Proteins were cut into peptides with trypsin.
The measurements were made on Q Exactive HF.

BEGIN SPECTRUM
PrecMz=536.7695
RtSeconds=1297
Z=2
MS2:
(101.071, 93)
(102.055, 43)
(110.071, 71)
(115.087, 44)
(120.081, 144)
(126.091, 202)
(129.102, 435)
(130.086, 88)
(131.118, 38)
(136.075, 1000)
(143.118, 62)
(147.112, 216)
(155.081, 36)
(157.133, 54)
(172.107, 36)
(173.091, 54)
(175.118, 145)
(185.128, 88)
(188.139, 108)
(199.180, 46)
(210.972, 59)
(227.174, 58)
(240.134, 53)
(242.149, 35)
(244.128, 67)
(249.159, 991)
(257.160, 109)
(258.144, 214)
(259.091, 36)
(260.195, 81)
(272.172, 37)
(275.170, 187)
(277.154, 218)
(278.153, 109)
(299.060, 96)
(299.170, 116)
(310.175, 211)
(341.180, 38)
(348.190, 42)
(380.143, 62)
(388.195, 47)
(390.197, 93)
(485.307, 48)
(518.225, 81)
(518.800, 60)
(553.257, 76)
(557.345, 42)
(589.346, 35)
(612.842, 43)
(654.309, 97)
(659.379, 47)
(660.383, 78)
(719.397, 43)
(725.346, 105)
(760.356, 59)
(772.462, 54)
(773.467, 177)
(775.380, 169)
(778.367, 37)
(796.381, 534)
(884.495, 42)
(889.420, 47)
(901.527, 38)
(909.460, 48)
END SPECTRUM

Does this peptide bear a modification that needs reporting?
No, there is none to report.

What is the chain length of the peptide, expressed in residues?
Residue count: 9.

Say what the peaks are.
mz,ion
147.112,y1
275.170,y2
390.197,y3
553.257,y4
654.309,y5
725.346,y6
796.381,y7
909.460,y8
277.154,b2
348.190,b3
129.102,y1-H2O
130.086,y1-NH3
257.160,y2-H2O
258.144,y2-NH3
778.367,y7-H2O
249.159,a2
155.081,int AT-H2O
157.133,int IA-CO
173.091,int AT
185.128,int IA
244.128,int AAT
380.143,int TYD
101.071,immonium Q
136.075,immonium Y

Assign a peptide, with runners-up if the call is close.
YIAATYDQK
Confidence in the match: 0.99

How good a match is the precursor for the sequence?
Error +0.7 ppm vs. calculated m/z 536.7691.